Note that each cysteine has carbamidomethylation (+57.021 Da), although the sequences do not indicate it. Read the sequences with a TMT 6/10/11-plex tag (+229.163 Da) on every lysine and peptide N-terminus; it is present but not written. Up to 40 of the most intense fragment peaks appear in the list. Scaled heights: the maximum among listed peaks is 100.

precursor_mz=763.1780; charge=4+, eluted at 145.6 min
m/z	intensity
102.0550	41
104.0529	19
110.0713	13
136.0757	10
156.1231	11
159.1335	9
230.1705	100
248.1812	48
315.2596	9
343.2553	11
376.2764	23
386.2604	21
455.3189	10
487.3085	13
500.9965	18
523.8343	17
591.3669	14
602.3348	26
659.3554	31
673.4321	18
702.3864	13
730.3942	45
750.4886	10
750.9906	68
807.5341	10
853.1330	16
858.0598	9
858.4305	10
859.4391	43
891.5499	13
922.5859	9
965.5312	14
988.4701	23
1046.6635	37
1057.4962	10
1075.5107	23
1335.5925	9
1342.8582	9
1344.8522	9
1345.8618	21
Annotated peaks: 376.2764 y1, 1046.6635 y5, 523.8343 y5^2, 750.9906 y7^2, 500.9965 y7^3, 807.5341 y8^2, 858.0598 y9^2, 922.5859 y10^2, 343.2553 b1, 487.3085 b3, 602.3348 b4, 659.3554 b5, 730.3942 b6, 859.4391 b7, 1075.5107 b9, 1335.5925 b11, 1057.4962 b9-H2O, 315.2596 a1, 455.3189 int(PK), 102.0550 imm(E), 104.0529 imm(M), 230.1705 intact tag
Top candidate: LGSDGAEESMETLPKPSEKK
Posterior probability: 99%
Theoretical neutral mass: 3048.6824 Da | Explained intensity: 67% | Bond coverage: 13 of 19

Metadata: The sample was prepared from Mus musculus. Enzymatic digestion was performed using trypsin. Tandem mass spectra were obtained on LTQ Orbitrap Elite by means of HCD fragmentation.